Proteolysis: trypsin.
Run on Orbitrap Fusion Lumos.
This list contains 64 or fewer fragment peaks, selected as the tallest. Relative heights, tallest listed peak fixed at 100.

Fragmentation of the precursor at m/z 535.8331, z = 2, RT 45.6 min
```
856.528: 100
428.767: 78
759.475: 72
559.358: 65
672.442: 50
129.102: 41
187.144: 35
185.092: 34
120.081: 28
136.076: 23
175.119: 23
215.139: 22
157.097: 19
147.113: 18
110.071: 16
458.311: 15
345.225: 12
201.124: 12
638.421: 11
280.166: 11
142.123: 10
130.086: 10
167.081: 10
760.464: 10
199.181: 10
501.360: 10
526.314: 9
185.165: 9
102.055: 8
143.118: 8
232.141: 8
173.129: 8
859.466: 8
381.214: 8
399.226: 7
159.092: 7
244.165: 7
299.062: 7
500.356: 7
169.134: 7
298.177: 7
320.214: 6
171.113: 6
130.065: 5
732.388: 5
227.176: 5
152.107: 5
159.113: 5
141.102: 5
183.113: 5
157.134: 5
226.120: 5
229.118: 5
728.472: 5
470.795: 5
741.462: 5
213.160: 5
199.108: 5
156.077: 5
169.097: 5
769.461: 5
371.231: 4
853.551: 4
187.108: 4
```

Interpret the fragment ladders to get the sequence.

The precursor at m/z 535.8331 with charge 2+ has a neutral mass of 1069.652 Da.

The y-ion series, read from the C-terminus, with a start of 19.018 (water plus a proton):
y1 175.119: +156.101 = R
y2 232.141: +57.022 = G
y3 345.225: +113.084 = L/I
y4 458.311: +113.086 = L/I
y5 559.358: +101.047 = T
y6 672.442: +113.084 = L/I
y7 759.475: +87.033 = S
y8 856.528: +97.053 = P
Gap between the last y ion and the whole peptide (MH+): 214.13 = perhaps L/I + T (order unknown)

b ions in order from the N-terminus, measured from a proton (1.007):
b2 215.139: +214.132 = perhaps L/I + T (order unknown)
b4 399.226: +184.087 = perhaps P + S (order unknown)

That gives [gap 214.132]PSLTLLGR; these steps do not settle the rest. I and L are not distinguished.

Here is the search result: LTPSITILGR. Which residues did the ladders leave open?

214.132 Da is LT, whose residues add up to 214.132.
The whole peptide comes to 1069.650 Da, against 1069.652 measured.

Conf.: near certain, 99%
Peak identities:
856.528  y8
428.767  y8^2
759.475  y7
559.358  y5
672.442  y6
187.144  a2
185.092  int. PS
175.119  y1
215.139  b2
157.097  int. PS-28
458.311  y4
345.225  y3
201.124  int. SI
280.166  int. PSI-18
167.081  int. PS-18
199.181  int. IL-28
143.118  int. LG-28
232.141  y2
173.129  int. SI-28
381.214  b4-18
399.226  b4
298.177  int. PSI
171.113  int. LG
227.176  int. IL
183.113  int. SI-18
741.462  y7-18
199.108  int. TP
371.231  a4